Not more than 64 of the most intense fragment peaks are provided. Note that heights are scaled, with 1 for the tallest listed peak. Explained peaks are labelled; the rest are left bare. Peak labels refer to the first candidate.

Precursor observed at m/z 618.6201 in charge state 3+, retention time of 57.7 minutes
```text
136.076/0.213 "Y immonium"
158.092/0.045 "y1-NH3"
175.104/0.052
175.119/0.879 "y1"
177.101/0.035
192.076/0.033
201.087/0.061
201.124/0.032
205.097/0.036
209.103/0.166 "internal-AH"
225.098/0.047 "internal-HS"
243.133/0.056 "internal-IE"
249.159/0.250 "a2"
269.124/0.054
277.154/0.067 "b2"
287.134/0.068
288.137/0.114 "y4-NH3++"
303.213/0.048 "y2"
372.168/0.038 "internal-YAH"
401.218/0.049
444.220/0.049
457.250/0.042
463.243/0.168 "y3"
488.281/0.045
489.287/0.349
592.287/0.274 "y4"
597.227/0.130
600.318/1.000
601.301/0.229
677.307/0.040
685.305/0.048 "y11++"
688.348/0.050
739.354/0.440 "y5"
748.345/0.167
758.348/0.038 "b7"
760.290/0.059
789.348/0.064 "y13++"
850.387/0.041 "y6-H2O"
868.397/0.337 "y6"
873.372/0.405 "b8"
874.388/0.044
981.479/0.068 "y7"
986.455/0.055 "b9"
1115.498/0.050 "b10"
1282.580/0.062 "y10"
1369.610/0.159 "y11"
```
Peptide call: IYAHSGEDIEFEC[+57.0215]KR, 0.99
Calculated monoisotopic mass: 1852.8414 Da
Precursor mass error: -1.6 ppm
Bonds covered: 11 of 14
Precursor neutral mass: 1852.838 Da

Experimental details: Peptides were produced with trypsin as the protease. The peptides were measured on Q Exactive Plus.